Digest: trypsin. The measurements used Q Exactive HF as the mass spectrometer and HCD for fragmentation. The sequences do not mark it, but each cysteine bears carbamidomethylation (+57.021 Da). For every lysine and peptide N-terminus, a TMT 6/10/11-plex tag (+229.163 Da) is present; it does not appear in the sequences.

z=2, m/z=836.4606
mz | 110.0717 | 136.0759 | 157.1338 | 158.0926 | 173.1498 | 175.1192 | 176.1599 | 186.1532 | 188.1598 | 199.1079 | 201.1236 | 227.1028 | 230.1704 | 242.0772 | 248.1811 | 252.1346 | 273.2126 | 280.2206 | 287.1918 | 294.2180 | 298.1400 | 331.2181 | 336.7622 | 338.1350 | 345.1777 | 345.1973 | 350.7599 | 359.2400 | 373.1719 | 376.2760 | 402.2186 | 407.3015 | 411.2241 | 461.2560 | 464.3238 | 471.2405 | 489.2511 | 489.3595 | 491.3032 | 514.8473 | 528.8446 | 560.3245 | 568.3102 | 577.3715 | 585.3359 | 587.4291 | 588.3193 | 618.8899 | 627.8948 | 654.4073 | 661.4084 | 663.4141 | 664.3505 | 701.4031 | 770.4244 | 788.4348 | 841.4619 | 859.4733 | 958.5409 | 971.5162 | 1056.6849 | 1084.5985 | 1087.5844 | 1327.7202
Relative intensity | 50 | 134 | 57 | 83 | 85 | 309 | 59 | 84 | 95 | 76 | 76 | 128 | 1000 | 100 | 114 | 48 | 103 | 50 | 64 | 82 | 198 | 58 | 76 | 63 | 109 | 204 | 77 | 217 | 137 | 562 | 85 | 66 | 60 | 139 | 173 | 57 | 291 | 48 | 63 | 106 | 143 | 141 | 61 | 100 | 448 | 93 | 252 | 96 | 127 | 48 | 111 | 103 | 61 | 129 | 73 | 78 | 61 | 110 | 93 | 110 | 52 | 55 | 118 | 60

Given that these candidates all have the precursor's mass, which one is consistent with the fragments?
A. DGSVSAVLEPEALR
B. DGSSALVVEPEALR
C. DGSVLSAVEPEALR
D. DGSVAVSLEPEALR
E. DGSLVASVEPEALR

The answer is C, DGSVLSAVEPEALR.

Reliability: firm, 99%
Fragment matches: {"158.0926": "y1-NH3", "175.1192": "y1", "230.1704": "intact tag", "298.1400": "internal PEA", "345.1973": "b1", "359.2400": "y3", "402.2186": "b2", "411.2241": "internal PEAL", "461.2560": "a3", "471.2405": "b3-H2O", "489.2511": "b3", "560.3245": "a4", "568.3102": "y5-NH3", "585.3359": "y5", "588.3193": "b4", "701.4031": "b5", "770.4244": "b6-H2O", "788.4348": "b6", "841.4619": "b7-H2O", "859.4733": "b7", "958.5409": "b8", "971.5162": "y9", "1084.5985": "y10", "1087.5844": "b9", "1327.7202": "y13"}